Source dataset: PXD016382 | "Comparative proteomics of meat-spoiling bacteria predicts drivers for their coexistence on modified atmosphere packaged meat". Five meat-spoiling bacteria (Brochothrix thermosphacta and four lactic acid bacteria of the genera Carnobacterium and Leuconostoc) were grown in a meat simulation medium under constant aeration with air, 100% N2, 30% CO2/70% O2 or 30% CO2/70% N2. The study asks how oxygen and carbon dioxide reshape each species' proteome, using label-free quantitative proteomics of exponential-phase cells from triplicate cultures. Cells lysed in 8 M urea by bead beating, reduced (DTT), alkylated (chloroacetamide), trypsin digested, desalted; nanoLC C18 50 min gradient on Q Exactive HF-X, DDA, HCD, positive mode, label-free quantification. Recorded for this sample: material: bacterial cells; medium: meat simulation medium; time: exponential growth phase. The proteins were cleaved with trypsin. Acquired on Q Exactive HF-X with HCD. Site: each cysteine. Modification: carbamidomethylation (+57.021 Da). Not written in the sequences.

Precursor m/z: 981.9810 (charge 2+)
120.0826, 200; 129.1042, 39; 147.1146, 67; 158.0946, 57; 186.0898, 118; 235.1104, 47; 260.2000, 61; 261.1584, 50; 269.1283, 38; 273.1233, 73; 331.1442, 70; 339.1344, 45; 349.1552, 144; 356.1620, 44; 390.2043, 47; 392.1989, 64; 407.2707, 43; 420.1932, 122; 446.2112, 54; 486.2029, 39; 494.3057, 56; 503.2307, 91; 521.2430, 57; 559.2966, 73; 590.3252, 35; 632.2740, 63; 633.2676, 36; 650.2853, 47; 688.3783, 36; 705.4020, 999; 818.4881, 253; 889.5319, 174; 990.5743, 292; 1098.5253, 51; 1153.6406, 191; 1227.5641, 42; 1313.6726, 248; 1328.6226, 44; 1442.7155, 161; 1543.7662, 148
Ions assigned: 147.1146 y1+ | 260.2000 y2+ | 407.2707 y3+ | 494.3057 y4+ | 705.4020 y6+ | 818.4881 y7+ | 889.5319 y8+ | 990.5743 y9+ | 1153.6406 y10+ | 1313.6726 y11+ | 1442.7155 y12+ | 1543.7662 y13+ | 235.1104 b2+ | 349.1552 b3+ | 420.1932 b4+ | 521.2430 b5+ | 650.2853 b6+ | 129.1042 y1-H2O+ | 688.3783 y6-NH3+ | 331.1442 b3-H2O+ | 503.2307 b5-H2O+ | 632.2740 b6-H2O+ | 392.1989 a4+ | 158.0946 NA-CO internal | 186.0898 NA internal | 273.1233 SNA internal | 446.2112 PNSF internal | 559.2966 PNSFI internal | 120.0826 Imm-F
ID: FSNATECYTALPNSFIK (99%)
Mods: only the fixed ones; Share of listed intensity explained: 90%; Bonds covered: 14 of 16; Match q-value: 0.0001; Protein's organism: Carnobacterium maltaromaticum; Observed mass: 1961.947 Da; Residues whose order the peaks leave open: F1-S2, P12-N13